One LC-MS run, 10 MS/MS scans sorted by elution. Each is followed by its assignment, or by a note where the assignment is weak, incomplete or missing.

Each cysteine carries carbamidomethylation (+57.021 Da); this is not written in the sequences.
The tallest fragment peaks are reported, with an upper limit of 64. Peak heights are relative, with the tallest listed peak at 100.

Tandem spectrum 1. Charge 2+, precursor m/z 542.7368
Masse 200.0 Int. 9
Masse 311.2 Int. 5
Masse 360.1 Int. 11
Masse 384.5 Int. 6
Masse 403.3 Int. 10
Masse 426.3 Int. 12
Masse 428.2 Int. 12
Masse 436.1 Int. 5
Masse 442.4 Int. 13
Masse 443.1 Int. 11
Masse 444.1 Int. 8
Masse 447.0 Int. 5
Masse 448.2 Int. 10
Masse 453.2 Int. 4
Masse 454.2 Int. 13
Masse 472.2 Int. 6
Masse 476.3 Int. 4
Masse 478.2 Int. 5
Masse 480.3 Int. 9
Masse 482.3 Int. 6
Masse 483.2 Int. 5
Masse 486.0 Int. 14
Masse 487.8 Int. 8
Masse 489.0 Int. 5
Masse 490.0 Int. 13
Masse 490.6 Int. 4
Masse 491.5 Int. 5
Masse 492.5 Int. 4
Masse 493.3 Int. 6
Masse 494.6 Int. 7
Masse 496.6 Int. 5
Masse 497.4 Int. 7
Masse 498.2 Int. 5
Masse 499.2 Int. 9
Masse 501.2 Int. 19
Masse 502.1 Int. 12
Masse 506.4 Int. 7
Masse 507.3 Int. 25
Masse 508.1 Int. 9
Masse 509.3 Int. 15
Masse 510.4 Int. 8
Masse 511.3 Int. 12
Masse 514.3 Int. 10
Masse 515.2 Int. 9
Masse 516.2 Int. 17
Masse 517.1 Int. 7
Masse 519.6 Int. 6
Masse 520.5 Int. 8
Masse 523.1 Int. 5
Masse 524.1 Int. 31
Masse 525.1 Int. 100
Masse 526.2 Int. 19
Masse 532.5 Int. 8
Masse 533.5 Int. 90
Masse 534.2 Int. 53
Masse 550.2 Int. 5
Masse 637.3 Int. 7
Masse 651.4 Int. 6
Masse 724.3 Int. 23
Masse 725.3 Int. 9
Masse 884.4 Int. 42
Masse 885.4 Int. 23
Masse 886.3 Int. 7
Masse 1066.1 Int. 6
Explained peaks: 403.3 = y3 +NNR, 550.2 = y4 +F, 637.3 = y5 +S, 724.3 = y6 +S, 884.4 = y7 +C, 200.0 = b2 +AQ, 360.1 = b3 +C, 447.0 = b4 +S, 516.2 = b5-H2O, 533.5 = p-H2O²⁺, 725.3 = y6 isotope, 885.4 = y7 isotope
Candidate: AQCSSFNNR at M+1
Conf.: high
Also possible: none found
Modifications: only the fixed ones; Elemental formula: C42H66N16O16S; Matched intensity: 29%; Bond coverage: 5 of 8; Residues the ladder does not order: A1-Q2, N7-R9

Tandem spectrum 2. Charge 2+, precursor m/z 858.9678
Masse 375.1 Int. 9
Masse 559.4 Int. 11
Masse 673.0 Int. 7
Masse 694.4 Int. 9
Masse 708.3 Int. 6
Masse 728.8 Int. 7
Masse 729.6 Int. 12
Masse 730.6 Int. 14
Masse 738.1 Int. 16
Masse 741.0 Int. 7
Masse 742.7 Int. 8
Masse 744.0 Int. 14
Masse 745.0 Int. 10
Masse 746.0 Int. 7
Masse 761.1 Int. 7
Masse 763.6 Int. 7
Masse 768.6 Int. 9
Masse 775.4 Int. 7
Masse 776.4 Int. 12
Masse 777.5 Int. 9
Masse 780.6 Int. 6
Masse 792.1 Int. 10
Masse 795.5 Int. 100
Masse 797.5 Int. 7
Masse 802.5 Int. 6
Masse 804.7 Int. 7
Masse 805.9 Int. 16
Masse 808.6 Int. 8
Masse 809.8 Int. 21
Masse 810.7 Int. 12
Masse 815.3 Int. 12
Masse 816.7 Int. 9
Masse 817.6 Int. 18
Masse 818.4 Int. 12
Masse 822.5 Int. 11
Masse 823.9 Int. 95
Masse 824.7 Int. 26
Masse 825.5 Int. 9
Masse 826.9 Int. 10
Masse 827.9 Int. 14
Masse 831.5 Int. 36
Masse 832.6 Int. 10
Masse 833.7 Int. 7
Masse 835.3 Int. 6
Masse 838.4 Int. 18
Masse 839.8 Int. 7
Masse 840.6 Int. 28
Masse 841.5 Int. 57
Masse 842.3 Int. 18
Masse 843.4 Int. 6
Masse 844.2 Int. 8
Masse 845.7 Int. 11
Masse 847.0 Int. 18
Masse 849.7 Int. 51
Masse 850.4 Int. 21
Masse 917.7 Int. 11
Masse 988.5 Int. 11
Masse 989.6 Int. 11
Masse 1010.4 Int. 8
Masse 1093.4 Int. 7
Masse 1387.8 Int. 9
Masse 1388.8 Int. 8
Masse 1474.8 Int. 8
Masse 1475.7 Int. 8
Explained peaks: 375.1 = y3 +SLR, 559.4 = y5 +AL, 729.6 = y7 +GL, 816.7 = y8 +S, 917.7 = y9 +T, 988.5 = y10 +A, 1387.8 = y14, 694.4 = y14²⁺, 1474.8 = y15 +S, 738.1 = y15²⁺, 849.7 = p-H2O²⁺, 1388.8 = y14 isotope, 1475.7 = y15 isotope
Candidate: QISPNSTATSGLALSLR at M+1
Conf.: very low
Also possible: QISPNSTATSGIALSLR at M+1 (very low)

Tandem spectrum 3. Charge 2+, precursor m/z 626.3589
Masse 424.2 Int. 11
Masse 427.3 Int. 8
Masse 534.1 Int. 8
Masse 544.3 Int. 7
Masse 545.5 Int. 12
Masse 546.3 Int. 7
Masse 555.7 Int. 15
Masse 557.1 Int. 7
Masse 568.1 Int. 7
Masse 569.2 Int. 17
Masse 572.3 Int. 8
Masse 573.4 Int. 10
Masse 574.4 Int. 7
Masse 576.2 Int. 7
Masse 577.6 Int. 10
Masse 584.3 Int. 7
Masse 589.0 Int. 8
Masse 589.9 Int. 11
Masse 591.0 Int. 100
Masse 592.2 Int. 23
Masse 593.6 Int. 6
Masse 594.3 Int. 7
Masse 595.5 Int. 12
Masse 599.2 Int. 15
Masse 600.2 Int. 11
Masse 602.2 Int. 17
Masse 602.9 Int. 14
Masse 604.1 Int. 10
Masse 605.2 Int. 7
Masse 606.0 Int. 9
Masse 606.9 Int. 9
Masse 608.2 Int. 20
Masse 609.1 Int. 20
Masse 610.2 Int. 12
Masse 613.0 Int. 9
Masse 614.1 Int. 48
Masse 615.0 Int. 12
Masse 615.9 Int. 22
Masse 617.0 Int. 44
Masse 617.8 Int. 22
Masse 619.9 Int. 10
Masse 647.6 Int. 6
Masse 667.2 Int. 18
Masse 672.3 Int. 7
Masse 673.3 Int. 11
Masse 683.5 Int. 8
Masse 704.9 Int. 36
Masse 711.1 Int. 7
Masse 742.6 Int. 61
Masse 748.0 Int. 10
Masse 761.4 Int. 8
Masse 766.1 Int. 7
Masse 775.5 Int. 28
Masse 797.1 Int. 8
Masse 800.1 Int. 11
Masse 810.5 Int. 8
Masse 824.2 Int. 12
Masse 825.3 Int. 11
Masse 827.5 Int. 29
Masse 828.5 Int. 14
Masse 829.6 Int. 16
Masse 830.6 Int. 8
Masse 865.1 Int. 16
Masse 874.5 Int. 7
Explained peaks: no ion series assigned
Candidate: no confident match

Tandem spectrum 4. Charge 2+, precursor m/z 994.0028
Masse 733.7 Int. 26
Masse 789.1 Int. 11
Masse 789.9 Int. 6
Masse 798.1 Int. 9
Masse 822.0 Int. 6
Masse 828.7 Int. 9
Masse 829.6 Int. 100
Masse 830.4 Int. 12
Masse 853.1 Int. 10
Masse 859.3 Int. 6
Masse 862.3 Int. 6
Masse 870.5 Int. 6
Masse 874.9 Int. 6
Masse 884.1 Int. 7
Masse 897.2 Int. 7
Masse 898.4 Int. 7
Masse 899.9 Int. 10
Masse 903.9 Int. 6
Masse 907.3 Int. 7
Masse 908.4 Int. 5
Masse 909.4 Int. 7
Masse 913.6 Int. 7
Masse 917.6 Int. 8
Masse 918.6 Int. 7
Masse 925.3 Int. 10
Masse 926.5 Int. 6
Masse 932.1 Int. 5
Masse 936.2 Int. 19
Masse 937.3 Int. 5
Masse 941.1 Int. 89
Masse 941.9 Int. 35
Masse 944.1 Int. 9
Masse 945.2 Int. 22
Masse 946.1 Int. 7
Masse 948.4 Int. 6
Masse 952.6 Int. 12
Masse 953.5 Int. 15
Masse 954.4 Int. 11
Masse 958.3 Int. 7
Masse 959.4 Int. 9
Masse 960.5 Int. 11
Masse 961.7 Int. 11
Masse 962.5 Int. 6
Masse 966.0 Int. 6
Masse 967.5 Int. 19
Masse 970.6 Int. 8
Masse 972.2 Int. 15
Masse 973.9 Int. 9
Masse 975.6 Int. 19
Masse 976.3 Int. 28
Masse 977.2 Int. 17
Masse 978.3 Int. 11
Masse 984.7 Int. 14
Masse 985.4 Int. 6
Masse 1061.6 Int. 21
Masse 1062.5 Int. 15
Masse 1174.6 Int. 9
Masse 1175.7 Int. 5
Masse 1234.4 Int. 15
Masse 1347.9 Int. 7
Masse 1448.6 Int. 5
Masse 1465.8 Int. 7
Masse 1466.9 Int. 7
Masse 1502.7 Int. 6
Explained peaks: 1061.6 = y11, 1174.6 = y12 +L, 1465.8 = y15 +PGH, 733.7 = y15²⁺, 798.1 = y16²⁺ +E, 936.2 = y18²⁺ +FE, 925.3 = b8, 907.3 = b8-H2O, 984.7 = p-H2O²⁺, 926.5 = b8 isotope, 1062.5 = y11 isotope, 1175.7 = y12 isotope, 1466.9 = y15 isotope
Candidate: DFEEPGHLAPTGLFLGGTK at M+1
Conf.: medium
Also possible: none found

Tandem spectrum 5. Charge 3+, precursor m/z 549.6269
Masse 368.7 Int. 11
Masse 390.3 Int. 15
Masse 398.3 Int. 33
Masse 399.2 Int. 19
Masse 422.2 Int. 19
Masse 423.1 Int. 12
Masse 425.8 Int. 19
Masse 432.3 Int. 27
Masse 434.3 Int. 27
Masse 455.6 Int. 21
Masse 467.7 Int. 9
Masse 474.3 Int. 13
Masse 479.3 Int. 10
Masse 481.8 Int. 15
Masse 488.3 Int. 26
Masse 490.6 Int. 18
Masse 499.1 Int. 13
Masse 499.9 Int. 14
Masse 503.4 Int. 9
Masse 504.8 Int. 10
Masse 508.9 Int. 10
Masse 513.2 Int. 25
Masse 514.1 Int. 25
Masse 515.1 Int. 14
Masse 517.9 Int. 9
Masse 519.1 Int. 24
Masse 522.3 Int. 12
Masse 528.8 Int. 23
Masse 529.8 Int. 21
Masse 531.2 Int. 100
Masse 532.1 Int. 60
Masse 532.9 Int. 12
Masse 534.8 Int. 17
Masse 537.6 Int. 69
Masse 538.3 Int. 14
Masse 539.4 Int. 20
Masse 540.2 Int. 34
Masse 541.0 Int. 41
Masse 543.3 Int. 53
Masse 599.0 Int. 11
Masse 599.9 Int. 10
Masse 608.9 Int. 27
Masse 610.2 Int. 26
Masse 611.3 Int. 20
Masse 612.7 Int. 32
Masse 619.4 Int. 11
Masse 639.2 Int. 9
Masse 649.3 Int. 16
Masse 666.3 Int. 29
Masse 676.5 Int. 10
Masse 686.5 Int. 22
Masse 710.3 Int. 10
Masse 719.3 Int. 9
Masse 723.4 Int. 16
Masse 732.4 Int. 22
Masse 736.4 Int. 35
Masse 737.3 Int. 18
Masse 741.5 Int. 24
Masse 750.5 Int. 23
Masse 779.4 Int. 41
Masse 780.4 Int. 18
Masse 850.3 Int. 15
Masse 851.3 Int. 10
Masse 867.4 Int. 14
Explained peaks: 422.2 = y3 +FQK, 649.3 = y5 +NL, 736.4 = y6 +S, 867.4 = y7 +M, 434.3 = y7²⁺, 666.3 = b7, 779.4 = b8 +L, 390.3 = b8²⁺, 612.7 = b12²⁺, 686.5 = b13²⁺ +F, 750.5 = b14²⁺ +Q, 543.3 = p-H2O³⁺, 737.3 = y6 isotope, 780.4 = b8 isotope
Candidate: APTEPGLLMSNLFQK at M+1
Conf.: fairly high
Also possible: none found
Modifications: none; Elemental formula: C74H120N18O22S; Matched intensity: 26%; Bond coverage: 7 of 14; Residues the ladder does not order: A1-L7, N11-L12

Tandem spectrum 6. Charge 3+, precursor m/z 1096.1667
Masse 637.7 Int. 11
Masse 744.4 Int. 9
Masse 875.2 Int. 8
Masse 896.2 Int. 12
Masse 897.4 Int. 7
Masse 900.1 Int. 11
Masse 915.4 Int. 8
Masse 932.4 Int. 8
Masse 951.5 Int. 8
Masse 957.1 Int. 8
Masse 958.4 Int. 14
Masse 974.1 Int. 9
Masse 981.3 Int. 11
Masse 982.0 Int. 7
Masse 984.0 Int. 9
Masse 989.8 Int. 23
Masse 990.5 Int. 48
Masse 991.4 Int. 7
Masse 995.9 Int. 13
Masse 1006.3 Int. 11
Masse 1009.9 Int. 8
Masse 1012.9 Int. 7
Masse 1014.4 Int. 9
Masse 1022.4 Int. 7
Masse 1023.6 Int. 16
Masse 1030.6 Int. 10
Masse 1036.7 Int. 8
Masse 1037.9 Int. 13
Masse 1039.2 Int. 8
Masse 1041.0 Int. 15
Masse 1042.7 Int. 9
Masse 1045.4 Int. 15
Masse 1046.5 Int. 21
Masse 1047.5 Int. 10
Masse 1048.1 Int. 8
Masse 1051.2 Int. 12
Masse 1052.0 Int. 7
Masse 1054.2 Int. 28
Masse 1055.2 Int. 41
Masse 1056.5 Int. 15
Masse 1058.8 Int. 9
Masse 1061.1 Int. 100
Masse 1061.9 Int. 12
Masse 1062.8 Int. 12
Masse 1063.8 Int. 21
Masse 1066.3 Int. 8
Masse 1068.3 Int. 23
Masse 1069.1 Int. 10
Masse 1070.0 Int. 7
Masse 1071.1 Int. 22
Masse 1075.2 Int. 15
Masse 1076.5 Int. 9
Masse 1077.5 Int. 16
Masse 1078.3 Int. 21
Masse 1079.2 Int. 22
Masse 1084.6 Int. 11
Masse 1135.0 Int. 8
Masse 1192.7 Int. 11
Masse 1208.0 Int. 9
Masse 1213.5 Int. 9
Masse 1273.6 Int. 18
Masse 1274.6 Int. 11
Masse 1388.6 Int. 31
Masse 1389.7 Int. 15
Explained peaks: 1273.6 = y12, 1388.6 = y13 +D, 984.0 = y18²⁺, 1041.0 = y19²⁺ +N, 1084.6 = y20²⁺ +S, 1135.0 = y21²⁺ +T, 1192.7 = y22²⁺ +D, 900.1 = b16²⁺, 1055.2 = b19²⁺ +VDP, 1274.6 = y12 isotope, 1389.7 = y13 isotope
Candidate: SQLQTTNEDTSNNSDYVDPSDILESSLNAK at M+1
Conf.: fairly high
Also possible: none found
Modifications: none; Elemental formula: C134H213N37O59; Matched intensity: 19%; Bond coverage: 9 of 29; Residues the ladder does not order: S1-E8, N13-Y16, S20-K30

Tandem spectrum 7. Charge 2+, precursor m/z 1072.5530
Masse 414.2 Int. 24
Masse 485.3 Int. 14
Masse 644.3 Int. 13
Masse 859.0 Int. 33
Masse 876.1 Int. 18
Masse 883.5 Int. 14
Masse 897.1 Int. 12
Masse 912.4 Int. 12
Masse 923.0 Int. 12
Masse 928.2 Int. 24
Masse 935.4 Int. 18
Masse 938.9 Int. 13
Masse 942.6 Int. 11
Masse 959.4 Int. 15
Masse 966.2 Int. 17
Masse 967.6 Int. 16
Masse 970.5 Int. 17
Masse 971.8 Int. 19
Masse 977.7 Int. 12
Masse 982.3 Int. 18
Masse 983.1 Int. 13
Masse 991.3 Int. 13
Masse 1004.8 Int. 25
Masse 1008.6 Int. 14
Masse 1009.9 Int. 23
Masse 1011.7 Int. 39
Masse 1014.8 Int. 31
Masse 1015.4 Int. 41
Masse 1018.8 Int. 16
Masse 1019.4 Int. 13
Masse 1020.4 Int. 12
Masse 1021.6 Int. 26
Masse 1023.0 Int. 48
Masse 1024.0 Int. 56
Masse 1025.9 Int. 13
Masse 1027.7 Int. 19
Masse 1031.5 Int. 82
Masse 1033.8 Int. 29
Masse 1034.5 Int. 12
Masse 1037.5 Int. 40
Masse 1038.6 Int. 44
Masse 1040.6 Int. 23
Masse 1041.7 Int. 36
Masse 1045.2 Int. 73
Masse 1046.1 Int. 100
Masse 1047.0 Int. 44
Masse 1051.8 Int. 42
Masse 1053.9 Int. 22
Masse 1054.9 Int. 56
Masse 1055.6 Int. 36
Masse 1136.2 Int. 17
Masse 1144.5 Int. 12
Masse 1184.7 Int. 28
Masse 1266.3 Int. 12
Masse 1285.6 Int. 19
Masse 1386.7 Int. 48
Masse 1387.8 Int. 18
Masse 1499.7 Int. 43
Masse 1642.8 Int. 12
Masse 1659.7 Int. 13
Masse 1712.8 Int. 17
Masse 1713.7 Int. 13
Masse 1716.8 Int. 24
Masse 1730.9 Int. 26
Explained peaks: 485.3 = y5, 970.5 = y10, 1184.7 = y12 +IT, 1285.6 = y13 +T, 1386.7 = y14 +T, 1499.7 = y15 +I, 1037.5 = y21²⁺, 1659.7 = b17, 1730.9 = b18 +A, 942.6 = b10-H2O, 1642.8 = b17-NH3, 1712.8 = b18-H2O, 414.2 = y4 or b5-NH3, 1387.8 = y14 isotope
Candidate: ANSASN[+0.9840]VITTITADDLAAPGLK
Conf.: low
Also possible: AN[+0.9840]SASNVITTITADDLAAPGLK (very low)

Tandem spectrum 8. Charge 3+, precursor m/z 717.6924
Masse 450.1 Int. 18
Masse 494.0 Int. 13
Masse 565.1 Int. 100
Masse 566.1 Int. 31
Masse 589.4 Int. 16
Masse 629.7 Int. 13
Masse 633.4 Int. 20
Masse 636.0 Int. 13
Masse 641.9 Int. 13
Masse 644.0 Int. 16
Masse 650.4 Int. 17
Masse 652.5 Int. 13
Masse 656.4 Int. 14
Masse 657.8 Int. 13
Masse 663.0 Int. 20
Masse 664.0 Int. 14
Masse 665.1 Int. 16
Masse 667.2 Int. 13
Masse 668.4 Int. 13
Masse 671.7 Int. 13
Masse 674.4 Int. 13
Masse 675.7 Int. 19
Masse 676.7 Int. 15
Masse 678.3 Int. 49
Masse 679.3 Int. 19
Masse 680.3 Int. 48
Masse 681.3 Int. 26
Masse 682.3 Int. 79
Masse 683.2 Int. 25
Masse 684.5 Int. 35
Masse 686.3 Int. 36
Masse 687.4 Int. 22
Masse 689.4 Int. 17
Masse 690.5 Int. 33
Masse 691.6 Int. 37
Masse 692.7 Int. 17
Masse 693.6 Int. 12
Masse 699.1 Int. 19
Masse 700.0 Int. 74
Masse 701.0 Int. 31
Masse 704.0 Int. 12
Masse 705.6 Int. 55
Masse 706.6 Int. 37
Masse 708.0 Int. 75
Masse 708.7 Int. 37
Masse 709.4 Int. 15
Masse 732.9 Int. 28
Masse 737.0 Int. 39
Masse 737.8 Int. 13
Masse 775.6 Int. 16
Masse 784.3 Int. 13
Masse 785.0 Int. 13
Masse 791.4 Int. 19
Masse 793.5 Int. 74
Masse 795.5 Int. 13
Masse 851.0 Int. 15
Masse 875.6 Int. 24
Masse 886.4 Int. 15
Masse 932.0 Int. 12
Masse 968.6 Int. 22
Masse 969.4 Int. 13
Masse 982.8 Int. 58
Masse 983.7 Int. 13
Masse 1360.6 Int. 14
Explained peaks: 450.1 = y3 +CDR, 565.1 = y4 +D, 678.3 = y5 +I, 791.4 = y6 +L, 589.4 = y9²⁺ +EQE, 689.4 = y11²⁺ +LS, 732.9 = y12²⁺ +S, 968.6 = y17²⁺, 686.3 = b7, 886.4 = b9 +SL, 680.3 = b13²⁺, 737.0 = b14²⁺ +L, 793.5 = b15²⁺ +I, 851.0 = b16²⁺ +D, 566.1 = y4 isotope, 679.3 = y5 isotope
Candidate: ITTGSLLSLSEQELIDCDR at M+1
Conf.: high
Also possible: none found
Modifications: only the fixed ones; Elemental formula: C89H152N24O35S; Matched intensity: 33%; Bond coverage: 9 of 18; Residues the ladder does not order: I1-T2, T3-L7, E11-E13, C17-R19

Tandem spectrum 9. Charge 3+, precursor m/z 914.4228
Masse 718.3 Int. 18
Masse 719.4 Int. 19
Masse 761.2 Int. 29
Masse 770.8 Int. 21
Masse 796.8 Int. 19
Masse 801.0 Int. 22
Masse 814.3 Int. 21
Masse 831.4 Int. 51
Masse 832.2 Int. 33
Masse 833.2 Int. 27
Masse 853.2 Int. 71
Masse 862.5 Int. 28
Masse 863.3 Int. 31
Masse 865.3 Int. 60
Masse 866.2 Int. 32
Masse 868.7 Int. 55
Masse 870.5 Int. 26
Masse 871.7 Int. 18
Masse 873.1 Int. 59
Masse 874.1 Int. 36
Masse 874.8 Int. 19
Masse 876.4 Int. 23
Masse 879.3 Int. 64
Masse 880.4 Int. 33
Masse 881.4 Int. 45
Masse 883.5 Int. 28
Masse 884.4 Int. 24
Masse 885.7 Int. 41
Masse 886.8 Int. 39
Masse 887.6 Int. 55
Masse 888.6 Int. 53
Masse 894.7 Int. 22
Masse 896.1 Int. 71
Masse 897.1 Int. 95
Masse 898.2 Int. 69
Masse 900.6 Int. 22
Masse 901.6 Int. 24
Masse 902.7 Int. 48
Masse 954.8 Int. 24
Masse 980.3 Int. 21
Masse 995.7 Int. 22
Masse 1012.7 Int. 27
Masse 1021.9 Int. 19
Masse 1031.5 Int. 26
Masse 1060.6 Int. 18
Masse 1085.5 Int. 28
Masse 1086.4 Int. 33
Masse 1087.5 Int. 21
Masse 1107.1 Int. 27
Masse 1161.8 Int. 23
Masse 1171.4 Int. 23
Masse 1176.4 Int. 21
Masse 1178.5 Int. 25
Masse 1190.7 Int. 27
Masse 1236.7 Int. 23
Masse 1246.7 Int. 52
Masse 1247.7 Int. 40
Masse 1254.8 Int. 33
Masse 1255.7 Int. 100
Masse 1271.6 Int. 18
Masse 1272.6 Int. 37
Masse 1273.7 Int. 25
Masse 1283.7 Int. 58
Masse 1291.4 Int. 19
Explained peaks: 718.3 = y5, 865.3 = y6 +F, 1085.5 = y17²⁺, 1178.5 = b10, 1283.7 = b21²⁺, 1031.5 = b9-H2O, 866.2 = y6 isotope
Candidate: ACPIESLDYEIIENDLFDQNWR at M+1
Conf.: medium
Also possible: none found

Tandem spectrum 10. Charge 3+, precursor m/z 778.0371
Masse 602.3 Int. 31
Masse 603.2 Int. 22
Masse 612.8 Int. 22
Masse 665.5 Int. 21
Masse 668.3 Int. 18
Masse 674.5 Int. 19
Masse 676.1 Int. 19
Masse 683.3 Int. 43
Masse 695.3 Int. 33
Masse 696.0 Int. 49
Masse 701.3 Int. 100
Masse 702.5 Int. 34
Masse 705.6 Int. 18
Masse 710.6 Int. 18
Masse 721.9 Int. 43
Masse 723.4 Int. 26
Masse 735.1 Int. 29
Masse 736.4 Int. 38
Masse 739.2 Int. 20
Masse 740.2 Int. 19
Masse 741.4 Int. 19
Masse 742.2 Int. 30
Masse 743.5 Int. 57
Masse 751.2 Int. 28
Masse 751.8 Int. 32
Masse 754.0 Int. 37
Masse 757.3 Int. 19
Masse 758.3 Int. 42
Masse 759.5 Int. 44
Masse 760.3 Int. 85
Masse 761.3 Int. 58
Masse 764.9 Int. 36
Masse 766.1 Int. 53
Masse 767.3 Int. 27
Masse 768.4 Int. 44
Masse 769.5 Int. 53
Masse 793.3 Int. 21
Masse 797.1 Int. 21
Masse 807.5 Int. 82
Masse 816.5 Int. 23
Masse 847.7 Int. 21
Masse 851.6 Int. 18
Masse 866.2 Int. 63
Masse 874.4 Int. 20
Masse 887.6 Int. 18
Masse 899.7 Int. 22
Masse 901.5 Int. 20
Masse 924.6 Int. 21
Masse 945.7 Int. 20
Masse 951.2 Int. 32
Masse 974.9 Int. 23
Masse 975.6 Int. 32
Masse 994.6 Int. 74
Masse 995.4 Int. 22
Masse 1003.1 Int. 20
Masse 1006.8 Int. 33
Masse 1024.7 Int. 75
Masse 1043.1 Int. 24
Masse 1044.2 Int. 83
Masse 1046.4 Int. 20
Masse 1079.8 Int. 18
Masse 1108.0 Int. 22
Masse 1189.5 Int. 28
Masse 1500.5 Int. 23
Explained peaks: 602.3 = y5, 701.3 = y6 +V, 901.5 = y8 +SI, 1006.8 = y17²⁺, 683.3 = b6, 1189.5 = b10, 866.2 = b15²⁺, 994.6 = b17²⁺ +QE, 1044.2 = b18²⁺ +V, 1079.8 = b19²⁺ +A, 807.5 = b14-H2O²⁺, 1046.4 = a9, 816.5 = b14²⁺ or y14-H2O²⁺, 702.5 = y6 isotope
Candidate: TFAEAYDFEDLESIVQEVAR
Conf.: fairly high
Also possible: none found
Modifications: none; Elemental formula: C104H154N24O37; Matched intensity: 30%; Bond coverage: 9 of 19; Residues the ladder does not order: T1-A3, E4-Y6, D7-D10, L11-E12, S13-I14, Q16-E17

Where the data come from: Proteolytic enzyme: trypsin. Spectra were acquired by CID fragmentation. Fragment tolerance: 0.5 m/z.